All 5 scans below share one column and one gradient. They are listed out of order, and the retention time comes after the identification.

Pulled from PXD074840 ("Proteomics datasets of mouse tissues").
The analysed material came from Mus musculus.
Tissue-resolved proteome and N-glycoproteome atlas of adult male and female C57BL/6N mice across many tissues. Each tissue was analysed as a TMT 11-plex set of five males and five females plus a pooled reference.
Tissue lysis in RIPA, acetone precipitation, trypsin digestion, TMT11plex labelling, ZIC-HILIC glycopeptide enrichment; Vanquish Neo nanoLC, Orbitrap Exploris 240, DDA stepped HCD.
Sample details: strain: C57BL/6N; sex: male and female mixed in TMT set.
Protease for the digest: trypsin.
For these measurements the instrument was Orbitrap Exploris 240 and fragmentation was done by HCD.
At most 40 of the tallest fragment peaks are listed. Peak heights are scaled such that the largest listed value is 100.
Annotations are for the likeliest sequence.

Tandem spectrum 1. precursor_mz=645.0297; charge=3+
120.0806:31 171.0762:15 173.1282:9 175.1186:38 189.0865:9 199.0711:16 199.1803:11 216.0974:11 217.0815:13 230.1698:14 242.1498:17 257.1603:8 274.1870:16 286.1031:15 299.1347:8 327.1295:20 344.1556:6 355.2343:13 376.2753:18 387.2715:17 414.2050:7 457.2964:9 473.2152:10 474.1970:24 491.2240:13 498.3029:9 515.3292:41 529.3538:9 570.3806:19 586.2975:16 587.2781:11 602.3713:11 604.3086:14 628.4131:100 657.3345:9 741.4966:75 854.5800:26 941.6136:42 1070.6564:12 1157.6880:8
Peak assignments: imm. F = 120.0806 | internal TS-H2O = 171.0762 | y1 = 175.1186 | internal TS = 189.0865 | b2-NH3 = 199.0711 | b2 = 216.0974 | internal SE = 217.0815 | internal LQ = 242.1498 | y2-NH3 = 257.1603 | y2 = 274.1870 | b4-NH3 = 327.1295 | b4 = 344.1556 | internal ILQ = 355.2343 | y3 = 387.2715 | b5-H2O = 473.2152 | b5-NH3 = 474.1970 | b5 = 491.2240 | y4-NH3 = 498.3029 | y4 = 515.3292 | b6-H2O = 586.2975 | b6-NH3 = 587.2781 | b6 = 604.3086 | y5 = 628.4131 | b7-H2O = 657.3345 | y6 = 741.4966 | y7 = 854.5800 | y8 = 941.6136 | y9 = 1070.6564 | y10 = 1157.6880
Leading candidate: QSGAFLATSESLILQLVR, probability 0.99
tR = 86.6 min

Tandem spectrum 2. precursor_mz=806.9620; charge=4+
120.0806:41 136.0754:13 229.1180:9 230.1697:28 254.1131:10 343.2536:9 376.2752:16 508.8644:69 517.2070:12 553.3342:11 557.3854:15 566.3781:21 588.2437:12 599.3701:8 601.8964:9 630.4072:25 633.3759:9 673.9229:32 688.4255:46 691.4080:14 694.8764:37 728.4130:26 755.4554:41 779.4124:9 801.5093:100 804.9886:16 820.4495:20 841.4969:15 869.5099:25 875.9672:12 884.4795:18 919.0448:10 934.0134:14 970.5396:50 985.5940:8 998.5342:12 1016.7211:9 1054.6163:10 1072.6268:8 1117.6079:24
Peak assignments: imm. Y = 136.0754 | internal VE = 229.1180 | cleaved tag = 230.1697 | b1 = 343.2536 | y1 = 376.2752 | y5 2+ = 508.8644 | internal PSSMN = 517.2070 | b3 = 557.3854 | y6 2+ = 566.3781 | internal PSSMNA = 588.2437 | y7 2+ = 601.8964 | y8 2+ = 630.4072 | y9 2+ = 673.9229 | b4 = 688.4255 | y10 2+ = 755.4554 | b5 = 801.5093 | y11 2+ = 804.9886 | y12 2+ = 869.5099 | y13 2+ = 919.0448 | b7 = 985.5940 | y5 = 1016.7211 | b8-H2O = 1054.6163 | b8 = 1072.6268
Leading candidate: (+229.16)-IITMLPSSMNAVEVYSGAN(+0.98)GILK(+229.16)K(+229.16), probability 0.99
tR = 75.1 min

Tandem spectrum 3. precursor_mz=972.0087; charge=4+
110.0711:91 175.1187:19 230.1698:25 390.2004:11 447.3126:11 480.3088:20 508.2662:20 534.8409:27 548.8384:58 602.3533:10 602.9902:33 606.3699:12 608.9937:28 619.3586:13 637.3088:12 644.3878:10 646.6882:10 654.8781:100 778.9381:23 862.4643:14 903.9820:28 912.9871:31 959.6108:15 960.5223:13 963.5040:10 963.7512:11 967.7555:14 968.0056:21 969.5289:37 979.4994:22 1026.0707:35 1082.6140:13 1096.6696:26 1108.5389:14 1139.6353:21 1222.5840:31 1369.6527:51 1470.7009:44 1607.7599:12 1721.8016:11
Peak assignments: imm. H = 110.0711 | y1 = 175.1187 | cleaved tag = 230.1698 | b1 = 390.2004 | b4 2+ = 480.3088 | y3 = 508.2662 | b5 2+ = 548.8384 | b3 = 602.3533 | b12 3+ = 608.9937 | y4 = 637.3088 | b13 3+ = 646.6882 | b7 2+ = 654.8781 | b11 2+ = 862.4643 | b12-H2O 2+ = 903.9820 | b12 2+ = 912.9871 | b4 = 959.6108 | b13-H2O 2+ = 960.5223 | precursor-NH3 4+ = 967.7555 | precursor-NH3 4+ M+1 = 968.0056 | b13 2+ = 969.5289 | y7 = 979.4994 | b14 2+ = 1026.0707 | b15 2+ = 1082.6140 | b5 = 1096.6696 | y8 = 1108.5389 | b16 2+ = 1139.6353 | y9 = 1222.5840 | y10 = 1369.6527 | y11 = 1470.7009 | y12 = 1607.7599 | y13 = 1721.8016
Leading candidate: (+229.16)-C(+57.02)VIK(+229.16)HPN(+0.98)GTQETILLNHTFNETQIEWFR, probability 0.98
tR = 63.7 min

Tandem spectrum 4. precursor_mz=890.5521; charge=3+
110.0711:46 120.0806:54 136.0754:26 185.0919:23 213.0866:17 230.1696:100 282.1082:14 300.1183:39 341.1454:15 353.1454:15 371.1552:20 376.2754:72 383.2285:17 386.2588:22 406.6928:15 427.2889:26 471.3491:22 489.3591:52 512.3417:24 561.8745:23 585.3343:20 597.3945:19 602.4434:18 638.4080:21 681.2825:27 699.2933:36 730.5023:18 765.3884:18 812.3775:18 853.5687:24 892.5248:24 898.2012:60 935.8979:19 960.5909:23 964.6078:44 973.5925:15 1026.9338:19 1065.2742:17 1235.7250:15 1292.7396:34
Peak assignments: imm. F = 120.0806 | cleaved tag = 230.1696 | y1 = 376.2754 | internal PTAL = 383.2285 | b6 2+ = 427.2889 | b2 = 471.3491 | y2 = 489.3591 | b8 2+ = 512.3417 | b9 2+ = 561.8745 | b10 2+ = 597.3945 | y3 = 602.4434 | y4 = 730.5023 | b6 = 853.5687 | y6 = 960.5909 | y9 = 1235.7250 | y10 = 1292.7396
Leading candidate: IK(+229.16)PTALIGVAAIGGAFTEQILK(+229.16), probability 0.99
tR = 82.5 min

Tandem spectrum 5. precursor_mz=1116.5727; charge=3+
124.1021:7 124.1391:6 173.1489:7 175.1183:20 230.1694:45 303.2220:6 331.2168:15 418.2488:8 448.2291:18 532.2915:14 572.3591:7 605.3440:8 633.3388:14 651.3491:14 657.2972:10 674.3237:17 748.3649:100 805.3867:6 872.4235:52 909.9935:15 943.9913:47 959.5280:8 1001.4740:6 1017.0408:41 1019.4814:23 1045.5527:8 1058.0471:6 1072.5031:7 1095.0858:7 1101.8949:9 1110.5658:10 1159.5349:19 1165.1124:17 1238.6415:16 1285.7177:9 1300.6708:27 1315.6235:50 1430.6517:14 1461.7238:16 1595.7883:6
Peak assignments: y1 = 175.1183 | cleaved tag = 230.1694 | a1 = 303.2220 | b1 = 331.2168 | b2 = 418.2488 | y3 = 448.2291 | b3 = 532.2915 | internal DK(+229.16)V = 572.3591 | a4 = 605.3440 | b4 = 633.3388 | y5-NH3 = 657.2972 | y5 = 674.3237 | b5 = 748.3649 | b6 = 805.3867 | y7 = 872.4235 | b13 2+ = 909.9935 | y15 2+ = 943.9913 | b14 2+ = 959.5280 | y8 = 1001.4740 | b15 2+ = 1017.0408 | b8 = 1019.4814 | b16 2+ = 1045.5527 | y17 2+ = 1058.0471 | y9 = 1072.5031 | b17 2+ = 1095.0858 | precursor-H2O 3+ = 1110.5658 | y10 = 1159.5349 | y19 2+ = 1165.1124 | b20 2+ = 1238.6415 | y22 2+ = 1300.6708 | y12 = 1315.6235 | y13 = 1430.6517 | b12 = 1461.7238
Leading candidate: (+229.16)-TSNTN(+0.98)GVDTILDK(+229.16)VDGVSAEPTPESWR, probability 0.99
tR = 66.1 min